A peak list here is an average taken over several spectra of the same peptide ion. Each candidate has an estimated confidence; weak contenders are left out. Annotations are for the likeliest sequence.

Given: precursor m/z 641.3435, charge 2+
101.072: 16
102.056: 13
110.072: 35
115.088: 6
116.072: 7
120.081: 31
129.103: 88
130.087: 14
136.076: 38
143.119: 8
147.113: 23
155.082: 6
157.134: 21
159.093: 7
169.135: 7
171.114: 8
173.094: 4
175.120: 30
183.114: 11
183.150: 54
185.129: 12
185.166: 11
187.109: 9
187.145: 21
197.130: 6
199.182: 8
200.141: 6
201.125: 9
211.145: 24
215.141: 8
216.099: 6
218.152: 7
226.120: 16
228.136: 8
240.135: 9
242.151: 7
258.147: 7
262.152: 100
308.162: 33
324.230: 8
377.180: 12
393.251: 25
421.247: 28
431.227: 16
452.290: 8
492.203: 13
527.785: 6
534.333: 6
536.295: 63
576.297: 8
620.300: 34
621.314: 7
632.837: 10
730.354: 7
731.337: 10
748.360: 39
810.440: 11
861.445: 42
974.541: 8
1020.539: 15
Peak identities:
immonium Q: 101.072
internal-VP-CO: 169.135
y1+: 175.120
a2+: 183.114
internal-PI-CO: 183.150
internal-VP: 197.130
internal-PI: 211.145
internal-LQ: 242.151
y2+: 262.152
b3+: 308.162
internal-PIL: 324.230
y3+: 377.180
a4+: 393.251
b4+: 421.247
y7++: 431.227
internal-PILQ: 452.290
y4+: 492.203
y9-NH3++: 527.785
b5+: 534.333
y9++: 536.295
y5+: 620.300
y5+ 13C: 621.314
p-NH3++: 632.837
y6-H2O+: 730.354
y6-NH3+: 731.337
y6+: 748.360
y7+: 861.445
b9+: 1020.539
Candidate peptides:
- Q(pyro)VPILQKDDSR, probability 0.99
Mods: cyclisation to pyroglutamate on Q1
Elemental formula: C55H92N16O19
Source protein: Glutaredoxin 2 (grxB, P0AC59)

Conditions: This one is from Escherichia coli. Fragmentation method: HCD.